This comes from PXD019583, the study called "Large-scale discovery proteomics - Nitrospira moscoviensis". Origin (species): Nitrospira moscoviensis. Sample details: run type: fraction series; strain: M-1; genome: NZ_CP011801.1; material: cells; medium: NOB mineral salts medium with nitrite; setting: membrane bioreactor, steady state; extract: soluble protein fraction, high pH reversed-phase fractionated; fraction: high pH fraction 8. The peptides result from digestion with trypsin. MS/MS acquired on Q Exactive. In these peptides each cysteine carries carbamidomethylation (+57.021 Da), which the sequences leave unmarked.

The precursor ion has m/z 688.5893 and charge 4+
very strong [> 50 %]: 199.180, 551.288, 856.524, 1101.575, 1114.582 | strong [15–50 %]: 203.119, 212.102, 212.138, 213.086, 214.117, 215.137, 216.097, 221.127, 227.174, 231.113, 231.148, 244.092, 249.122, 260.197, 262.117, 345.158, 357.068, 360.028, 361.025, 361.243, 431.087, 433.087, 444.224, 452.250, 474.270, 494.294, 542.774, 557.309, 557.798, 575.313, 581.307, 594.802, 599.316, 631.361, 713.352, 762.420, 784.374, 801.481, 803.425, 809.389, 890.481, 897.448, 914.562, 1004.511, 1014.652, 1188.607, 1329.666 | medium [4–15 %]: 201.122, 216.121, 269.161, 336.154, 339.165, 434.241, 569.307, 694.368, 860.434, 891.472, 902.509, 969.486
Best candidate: IITFSMANADQMVSQPDVTAHYIAK, 90%
Modified residues: none; Chemical formula: C121H191N31O38S2; Monoisotopic mass: 2750.3408 Da; Mass error: -4.6 ppm; Explained intensity: 23%; Bonds covered: 7 of 24; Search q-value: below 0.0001; Source protein: 3-oxoacyl-(Acyl-carrier-protein) reductase (fabG, A0A0K2GHN6); Species: Nitrospira moscoviensis
Ion assignments:
  494.294 y4
  631.361 y5
  803.425 y7
  902.509 y8
  1114.582 y10
  557.798 y10^2
  1329.666 y12
  227.174 b2
  201.122 y2-NH3
  860.434 b8-H2O
  199.180 a2
  336.154 int(TFS)